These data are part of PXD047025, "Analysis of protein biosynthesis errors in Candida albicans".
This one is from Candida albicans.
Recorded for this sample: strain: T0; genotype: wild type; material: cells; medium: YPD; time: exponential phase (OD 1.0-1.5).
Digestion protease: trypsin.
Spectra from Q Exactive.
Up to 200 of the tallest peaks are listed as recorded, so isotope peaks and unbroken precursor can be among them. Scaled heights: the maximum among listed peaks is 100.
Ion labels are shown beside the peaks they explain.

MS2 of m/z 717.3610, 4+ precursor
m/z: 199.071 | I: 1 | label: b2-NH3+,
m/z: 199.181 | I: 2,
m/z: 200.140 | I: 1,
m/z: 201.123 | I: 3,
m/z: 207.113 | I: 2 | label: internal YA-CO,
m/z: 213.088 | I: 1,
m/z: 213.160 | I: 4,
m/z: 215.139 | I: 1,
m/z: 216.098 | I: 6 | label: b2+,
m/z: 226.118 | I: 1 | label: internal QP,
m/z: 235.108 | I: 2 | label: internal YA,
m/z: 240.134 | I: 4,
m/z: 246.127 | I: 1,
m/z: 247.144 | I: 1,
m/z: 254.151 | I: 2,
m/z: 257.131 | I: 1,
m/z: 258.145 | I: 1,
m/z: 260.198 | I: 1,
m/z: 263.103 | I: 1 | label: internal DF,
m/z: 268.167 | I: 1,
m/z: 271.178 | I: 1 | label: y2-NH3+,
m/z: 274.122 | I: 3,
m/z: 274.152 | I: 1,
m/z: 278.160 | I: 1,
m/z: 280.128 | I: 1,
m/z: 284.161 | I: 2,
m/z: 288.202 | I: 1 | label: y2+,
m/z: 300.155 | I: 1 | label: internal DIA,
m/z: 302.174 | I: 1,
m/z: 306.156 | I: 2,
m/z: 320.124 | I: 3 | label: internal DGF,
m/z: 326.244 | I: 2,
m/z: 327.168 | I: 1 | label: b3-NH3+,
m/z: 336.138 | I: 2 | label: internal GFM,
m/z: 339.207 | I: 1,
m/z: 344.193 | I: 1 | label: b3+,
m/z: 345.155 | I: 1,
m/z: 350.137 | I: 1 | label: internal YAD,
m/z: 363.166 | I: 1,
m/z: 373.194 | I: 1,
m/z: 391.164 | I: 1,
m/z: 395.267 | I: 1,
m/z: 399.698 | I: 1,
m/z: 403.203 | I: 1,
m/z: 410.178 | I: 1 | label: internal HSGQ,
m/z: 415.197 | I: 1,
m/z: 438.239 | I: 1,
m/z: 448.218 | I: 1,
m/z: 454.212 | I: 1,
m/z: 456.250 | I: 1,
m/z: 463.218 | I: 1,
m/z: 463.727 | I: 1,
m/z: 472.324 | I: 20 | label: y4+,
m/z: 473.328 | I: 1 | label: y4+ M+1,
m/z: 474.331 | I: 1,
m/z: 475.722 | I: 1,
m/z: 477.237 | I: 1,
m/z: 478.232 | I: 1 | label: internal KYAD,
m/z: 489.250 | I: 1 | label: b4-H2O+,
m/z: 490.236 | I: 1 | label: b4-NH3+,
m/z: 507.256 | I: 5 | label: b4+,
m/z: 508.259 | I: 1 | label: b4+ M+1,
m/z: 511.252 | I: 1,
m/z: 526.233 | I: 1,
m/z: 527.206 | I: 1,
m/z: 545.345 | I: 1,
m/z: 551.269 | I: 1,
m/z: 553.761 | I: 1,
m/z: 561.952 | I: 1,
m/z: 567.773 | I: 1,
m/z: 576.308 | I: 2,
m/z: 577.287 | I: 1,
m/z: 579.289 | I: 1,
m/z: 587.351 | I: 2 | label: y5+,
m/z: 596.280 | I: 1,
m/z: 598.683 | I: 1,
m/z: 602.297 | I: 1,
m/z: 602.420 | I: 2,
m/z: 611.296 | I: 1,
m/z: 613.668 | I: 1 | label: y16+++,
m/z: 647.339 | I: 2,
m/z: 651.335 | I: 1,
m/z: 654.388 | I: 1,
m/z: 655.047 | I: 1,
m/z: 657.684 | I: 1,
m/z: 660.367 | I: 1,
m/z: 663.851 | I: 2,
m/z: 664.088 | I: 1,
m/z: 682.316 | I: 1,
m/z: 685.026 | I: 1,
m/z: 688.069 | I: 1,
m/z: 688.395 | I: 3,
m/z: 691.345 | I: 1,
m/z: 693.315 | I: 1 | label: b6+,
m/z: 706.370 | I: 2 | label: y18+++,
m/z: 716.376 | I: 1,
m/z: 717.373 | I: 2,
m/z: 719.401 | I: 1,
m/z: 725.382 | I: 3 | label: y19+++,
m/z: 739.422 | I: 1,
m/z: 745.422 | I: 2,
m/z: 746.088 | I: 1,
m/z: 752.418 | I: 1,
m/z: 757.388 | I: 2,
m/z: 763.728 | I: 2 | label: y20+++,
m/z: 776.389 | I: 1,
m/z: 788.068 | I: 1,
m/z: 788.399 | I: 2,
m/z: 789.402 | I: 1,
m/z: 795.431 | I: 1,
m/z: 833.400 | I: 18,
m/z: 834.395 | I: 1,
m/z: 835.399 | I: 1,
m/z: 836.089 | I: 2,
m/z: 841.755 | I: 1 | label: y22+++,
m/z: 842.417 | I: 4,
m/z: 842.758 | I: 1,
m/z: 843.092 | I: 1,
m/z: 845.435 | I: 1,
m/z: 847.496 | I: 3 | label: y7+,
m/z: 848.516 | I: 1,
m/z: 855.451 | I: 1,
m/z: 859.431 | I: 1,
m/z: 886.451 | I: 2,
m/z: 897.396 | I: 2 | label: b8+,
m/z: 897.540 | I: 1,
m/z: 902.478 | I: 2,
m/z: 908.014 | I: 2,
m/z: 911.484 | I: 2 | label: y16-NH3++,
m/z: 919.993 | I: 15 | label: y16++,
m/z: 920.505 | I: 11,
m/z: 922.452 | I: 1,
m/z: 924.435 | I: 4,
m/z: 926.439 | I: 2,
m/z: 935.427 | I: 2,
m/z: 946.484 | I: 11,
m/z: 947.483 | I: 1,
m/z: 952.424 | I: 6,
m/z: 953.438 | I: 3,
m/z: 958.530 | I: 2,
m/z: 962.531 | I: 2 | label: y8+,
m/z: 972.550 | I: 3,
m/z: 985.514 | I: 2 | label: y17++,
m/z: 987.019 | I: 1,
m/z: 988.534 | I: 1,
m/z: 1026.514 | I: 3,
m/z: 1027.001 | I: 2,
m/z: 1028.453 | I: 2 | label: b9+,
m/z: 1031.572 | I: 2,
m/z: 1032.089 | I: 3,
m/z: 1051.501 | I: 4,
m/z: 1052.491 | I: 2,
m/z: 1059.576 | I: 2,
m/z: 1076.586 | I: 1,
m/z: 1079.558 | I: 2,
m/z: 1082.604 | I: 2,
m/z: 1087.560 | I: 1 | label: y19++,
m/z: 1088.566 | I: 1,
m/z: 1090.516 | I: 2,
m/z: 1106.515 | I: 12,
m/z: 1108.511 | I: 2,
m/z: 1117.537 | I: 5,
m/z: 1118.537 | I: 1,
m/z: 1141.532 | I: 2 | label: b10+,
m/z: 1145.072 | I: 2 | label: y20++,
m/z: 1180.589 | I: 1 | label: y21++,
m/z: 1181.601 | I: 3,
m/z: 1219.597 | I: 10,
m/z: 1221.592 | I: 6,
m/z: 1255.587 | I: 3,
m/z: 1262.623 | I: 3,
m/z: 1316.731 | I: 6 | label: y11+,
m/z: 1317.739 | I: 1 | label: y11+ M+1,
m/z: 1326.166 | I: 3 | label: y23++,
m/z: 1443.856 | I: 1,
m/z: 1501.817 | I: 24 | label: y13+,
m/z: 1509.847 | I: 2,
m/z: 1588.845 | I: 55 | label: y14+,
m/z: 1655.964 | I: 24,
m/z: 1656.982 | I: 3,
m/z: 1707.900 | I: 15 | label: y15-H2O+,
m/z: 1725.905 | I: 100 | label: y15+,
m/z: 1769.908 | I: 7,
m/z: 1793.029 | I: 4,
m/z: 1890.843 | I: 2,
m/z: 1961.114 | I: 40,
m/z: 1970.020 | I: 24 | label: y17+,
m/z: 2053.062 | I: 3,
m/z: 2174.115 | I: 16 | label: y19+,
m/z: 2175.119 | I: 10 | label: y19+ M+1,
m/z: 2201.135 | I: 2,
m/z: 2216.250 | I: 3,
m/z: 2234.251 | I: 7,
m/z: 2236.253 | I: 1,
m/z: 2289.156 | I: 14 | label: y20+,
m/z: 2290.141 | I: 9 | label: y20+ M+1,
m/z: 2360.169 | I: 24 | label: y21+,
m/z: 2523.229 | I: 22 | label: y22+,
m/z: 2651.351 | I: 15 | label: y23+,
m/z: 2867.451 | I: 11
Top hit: SQKYADGFMIHSGQPTRDFIDIAIR
Confidence in the match: 0.99
Competing matches: none found
Modified residues: none
Formula: C127H196N36O38S
Precursor mass error: -2.9 ppm
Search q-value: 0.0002
Protein: Small ribosomal subunit protein uS3 (RPS3, A0A1D8PSV5)
Neutral mass: 2865.415 Da
Probable second peptide in the scan: GTLEGHNGWVTSLATTPAHPDLLLSGSRDKTLIK, charge 5, m/z 717.99; its peaks: 260.198 y2+ | 474.331 y4+ | 602.420 y5+ | 952.424 b9+ | 1051.501 b10+ | 1655.964 y15+ | 1793.029 y16+ | 1961.114 y18+ | 2234.251 y21+